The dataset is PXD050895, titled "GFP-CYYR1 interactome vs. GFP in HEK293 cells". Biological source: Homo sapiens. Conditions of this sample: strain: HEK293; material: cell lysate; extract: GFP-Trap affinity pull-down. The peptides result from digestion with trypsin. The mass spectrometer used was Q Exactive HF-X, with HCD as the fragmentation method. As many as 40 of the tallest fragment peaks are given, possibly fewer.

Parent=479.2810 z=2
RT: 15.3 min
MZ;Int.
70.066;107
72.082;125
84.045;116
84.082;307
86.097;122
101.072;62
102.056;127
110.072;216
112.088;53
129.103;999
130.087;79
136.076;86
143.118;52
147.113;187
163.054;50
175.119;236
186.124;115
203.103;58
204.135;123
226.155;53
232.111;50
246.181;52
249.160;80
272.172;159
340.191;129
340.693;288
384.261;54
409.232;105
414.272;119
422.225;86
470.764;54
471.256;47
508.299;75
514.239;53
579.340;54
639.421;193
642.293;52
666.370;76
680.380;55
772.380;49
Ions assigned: 147.113 [y1 +K], 204.135 [y2 +G], 414.272 [y4 +PI], 639.421 [y6 +PK], 384.261 [y7^2 +K], 129.103 [y1-H2O], 130.087 [y1-NH3], 186.124 [y2-H2O], 163.054 [a2], 70.066 [imm P], 84.082 [imm K-NH3], 86.097 [imm L/I]
Top hit: SCKPKPIGK
Match confidence: 99%
Other possibilities: none in contention
Elemental formula: C42H76N12O11S | Calculated monoisotopic mass: 956.5477 Da | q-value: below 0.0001 | Source protein: C-1-tetrahydrofolate synthase, cytoplasmic (MTHFD1, P11586) | Residues the ladder does not order: S1-C2, P4-K5, P6-I7
Likely interfering peptide: NRNEQESAVHPR (3+), giving 175.119 [y1], 272.172 [y2], 409.232 [y3], 508.299 [y4], 514.239 [b4], 579.340 [y5], 642.293 [b5], 666.370 [y6]